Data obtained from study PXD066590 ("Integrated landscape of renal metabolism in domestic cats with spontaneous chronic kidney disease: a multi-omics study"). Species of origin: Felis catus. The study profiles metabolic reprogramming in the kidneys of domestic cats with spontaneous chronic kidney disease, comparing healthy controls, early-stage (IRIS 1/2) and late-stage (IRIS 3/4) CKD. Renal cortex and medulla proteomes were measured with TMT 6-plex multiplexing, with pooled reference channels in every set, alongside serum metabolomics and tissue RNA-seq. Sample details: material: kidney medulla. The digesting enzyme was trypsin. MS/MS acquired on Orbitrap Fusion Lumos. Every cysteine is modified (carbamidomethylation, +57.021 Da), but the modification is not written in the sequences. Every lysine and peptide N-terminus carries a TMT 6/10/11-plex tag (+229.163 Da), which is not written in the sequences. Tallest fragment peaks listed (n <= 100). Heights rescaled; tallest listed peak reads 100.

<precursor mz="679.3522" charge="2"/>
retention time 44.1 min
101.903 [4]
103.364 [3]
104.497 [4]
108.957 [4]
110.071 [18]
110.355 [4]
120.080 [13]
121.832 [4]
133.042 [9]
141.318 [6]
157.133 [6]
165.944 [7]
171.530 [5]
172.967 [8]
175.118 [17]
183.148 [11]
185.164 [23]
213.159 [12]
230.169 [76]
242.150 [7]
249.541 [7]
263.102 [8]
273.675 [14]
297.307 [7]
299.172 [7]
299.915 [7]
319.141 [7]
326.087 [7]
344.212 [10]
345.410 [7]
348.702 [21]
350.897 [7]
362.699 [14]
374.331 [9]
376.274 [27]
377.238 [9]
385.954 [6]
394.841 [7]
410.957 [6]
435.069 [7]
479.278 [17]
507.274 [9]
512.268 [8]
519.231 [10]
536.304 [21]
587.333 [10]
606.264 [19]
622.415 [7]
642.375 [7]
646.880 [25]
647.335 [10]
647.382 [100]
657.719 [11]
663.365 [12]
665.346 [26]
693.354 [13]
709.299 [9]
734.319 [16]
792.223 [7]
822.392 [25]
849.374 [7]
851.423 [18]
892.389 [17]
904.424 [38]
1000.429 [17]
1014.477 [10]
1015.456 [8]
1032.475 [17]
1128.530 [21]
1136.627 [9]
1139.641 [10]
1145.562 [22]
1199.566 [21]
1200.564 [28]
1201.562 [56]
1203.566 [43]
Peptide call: GGYWECK
Match confidence: firm
Close rivals: n/a
Mods: only the fixed ones | Formula: C56[13C]8H94N12[15N]2O16S | Calculated mass: 1356.6902 Da | Mass error: -0.3 ppm | Share of listed intensity explained: 23%
Peak labels: immonium C(cam) = 133.042 | tag ion = 230.169 | b2 = 344.212 | y1 = 376.274 | a3 = 479.278 | b3 = 507.274 | y2 = 536.304 | y3-H2O = 647.335 | y3 = 665.346 | b4 = 693.354 | b5 = 822.392 | y4 = 851.423